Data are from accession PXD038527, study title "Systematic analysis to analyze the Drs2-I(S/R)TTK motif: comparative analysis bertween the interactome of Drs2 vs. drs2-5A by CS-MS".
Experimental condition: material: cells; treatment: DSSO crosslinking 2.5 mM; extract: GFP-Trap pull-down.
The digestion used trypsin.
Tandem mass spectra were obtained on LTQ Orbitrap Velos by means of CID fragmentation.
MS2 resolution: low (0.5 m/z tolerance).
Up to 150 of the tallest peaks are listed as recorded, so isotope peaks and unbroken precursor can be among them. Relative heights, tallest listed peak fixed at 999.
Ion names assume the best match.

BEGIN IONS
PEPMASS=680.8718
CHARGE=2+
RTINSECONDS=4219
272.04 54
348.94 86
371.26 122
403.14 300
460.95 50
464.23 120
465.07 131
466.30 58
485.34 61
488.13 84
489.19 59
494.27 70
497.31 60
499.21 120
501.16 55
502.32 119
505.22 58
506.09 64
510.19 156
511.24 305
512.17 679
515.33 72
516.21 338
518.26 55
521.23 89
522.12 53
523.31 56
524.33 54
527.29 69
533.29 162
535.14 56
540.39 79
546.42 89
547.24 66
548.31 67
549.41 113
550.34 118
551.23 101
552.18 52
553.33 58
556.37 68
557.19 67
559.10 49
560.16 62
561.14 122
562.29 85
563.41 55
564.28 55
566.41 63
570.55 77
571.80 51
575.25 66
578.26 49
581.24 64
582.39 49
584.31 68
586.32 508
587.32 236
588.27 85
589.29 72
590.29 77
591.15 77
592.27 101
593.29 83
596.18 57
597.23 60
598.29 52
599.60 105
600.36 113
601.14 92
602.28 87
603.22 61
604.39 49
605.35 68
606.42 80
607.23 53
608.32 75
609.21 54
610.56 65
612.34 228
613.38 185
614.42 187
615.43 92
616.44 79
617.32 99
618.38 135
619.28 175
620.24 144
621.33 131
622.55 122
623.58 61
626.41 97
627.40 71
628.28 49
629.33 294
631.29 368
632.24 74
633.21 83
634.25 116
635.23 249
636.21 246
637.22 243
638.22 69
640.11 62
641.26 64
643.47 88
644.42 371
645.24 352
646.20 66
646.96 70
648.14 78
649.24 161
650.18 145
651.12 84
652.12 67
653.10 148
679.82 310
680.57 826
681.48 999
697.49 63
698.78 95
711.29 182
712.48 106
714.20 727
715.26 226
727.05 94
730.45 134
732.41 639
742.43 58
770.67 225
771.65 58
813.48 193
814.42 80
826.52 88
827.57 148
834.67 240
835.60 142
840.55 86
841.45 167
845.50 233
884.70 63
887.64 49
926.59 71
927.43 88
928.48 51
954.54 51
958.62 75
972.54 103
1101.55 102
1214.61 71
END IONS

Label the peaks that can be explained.
502.32 y4; 631.29 y5 +E; 732.41 y6 +T; 845.50 y7 +L; 958.62 y8 +L; 403.14 b3 +[-17.0265]-QYQ; 516.21 b4 +L; 629.33 b5 +L; 730.45 b6 +T; 972.54 b8 +EL; 1101.55 b9 +E; 1214.61 b10 +L; 371.26 y3-H2O; 499.21 b4-NH3; 612.34 b5-NH3; 954.54 b8-H2O; 632.24 y5 iso1

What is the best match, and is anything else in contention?
  [-17.0265]-QYQLLTELELK [high]

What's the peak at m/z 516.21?
The annotation at m/z 516.21 is b4, which stands for the first 4 residues (QYQL), charge 1+.

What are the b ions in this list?
b3, b4, b5, b6, b8, b9 and b10.

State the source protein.
Uncharacterized protein YGR130C (YGR130C, P53278), residues 125 to 135.

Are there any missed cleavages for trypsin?
No missed cleavages.